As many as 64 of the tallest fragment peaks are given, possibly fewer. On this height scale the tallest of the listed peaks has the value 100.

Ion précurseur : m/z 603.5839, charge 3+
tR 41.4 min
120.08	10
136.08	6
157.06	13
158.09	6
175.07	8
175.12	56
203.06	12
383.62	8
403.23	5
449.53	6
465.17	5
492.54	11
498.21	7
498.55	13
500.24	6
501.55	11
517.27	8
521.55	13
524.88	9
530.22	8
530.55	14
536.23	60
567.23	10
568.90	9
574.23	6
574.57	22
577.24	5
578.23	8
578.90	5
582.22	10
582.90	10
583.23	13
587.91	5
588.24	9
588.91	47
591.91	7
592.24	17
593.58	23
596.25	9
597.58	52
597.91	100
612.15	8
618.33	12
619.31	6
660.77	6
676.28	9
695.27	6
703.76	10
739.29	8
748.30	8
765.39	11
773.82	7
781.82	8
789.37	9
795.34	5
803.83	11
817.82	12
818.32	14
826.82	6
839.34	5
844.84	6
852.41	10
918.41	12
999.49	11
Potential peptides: {"SDNQEPTFSFTNVER + a calcium ion in place of two protons (+37.947 Da) (site open)": "90%"}
Source protein: Vitellogenin-6 (vit-6, P18948); Residues: 172-186; Taxon: Caenorhabditis elegans
Fragment matches: F immonium 120.08, y1-NH3 158.09, a2 175.07, y1 175.12, b2 203.06, y3 403.23, y12³⁺ 498.21, y8²⁺ 500.24, y4 517.27, y13³⁺ 536.23, y14³⁺ 574.57, prec-H2O³⁺ 597.58, prec-NH3³⁺ 597.91, b5 612.15, y5 618.33, y6 765.39, y13-NH3²⁺ 795.34, y13²⁺ 803.83, y7 852.41, y8 999.49

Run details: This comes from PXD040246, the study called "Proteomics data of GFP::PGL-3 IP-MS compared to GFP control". The analysed material came from Caenorhabditis elegans. Digestion: trypsin. Instrument: Orbitrap Exploris 480; fragmentation: HCD.